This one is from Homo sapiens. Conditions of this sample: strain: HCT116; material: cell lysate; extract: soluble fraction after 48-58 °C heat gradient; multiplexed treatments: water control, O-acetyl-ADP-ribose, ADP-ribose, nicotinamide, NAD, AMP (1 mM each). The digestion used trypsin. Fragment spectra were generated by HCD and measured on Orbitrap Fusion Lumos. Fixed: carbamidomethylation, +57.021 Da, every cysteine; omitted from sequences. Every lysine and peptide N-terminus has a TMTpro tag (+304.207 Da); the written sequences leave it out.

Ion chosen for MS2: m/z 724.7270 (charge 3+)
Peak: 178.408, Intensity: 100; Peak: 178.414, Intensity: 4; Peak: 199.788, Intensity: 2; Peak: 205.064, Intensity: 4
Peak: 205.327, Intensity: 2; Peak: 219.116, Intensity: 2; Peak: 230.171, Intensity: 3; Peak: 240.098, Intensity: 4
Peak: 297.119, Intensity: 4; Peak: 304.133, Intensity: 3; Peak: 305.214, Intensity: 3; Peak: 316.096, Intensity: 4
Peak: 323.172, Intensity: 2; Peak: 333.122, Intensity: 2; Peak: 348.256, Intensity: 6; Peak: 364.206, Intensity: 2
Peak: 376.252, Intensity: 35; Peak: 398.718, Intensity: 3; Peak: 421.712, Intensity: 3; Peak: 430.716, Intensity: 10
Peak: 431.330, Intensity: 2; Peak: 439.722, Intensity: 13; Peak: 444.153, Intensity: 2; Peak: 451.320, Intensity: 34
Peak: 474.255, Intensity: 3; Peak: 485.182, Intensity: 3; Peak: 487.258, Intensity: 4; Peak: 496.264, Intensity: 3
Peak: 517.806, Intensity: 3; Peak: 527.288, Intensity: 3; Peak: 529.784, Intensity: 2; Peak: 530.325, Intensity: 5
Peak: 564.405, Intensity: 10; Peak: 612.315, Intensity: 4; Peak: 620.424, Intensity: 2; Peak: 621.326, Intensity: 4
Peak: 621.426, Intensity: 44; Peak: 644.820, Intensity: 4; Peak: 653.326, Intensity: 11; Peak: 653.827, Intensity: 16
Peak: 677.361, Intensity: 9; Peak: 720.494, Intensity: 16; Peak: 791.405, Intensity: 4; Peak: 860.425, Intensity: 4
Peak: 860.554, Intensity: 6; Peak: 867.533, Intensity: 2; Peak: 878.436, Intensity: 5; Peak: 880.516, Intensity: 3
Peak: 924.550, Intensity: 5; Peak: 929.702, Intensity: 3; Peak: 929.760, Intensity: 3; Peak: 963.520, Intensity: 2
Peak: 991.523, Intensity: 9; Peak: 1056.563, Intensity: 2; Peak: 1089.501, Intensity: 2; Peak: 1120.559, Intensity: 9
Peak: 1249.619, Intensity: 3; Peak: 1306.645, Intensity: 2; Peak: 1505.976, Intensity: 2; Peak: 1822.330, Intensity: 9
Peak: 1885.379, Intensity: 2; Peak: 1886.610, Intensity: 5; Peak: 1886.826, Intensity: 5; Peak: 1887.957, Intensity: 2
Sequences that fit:
* APGM[+15.9949]NSLEQGM[+15.9949]VGLK, probability 99%
Modified residues: oxidation on M4 and oxidation on M11
Monoisotopic mass: 2171.1576 Da
Precursor error: +0.7 ppm
Intensity explained: 45%
Bond coverage: 13 of 14
Peak labels: 205.064 (int. GM[+15.9949]); 304.133 (int. GM[+15.9949]V); 305.214 (tag ion); 333.122 (int. QGM[+15.9949]); 348.256 (a1); 376.252 (b1); 451.320 (y1); 530.325 (b3); 564.405 (y2); 621.426 (y3); 677.361 (b4); 720.494 (y4); 791.405 (b5); 860.425 (b6-18); 860.554 (y6-64); 867.533 (y5); 878.436 (b6); 924.550 (y6); 963.520 (a7); 991.523 (b7); 1056.563 (b8-64); 1120.559 (b8)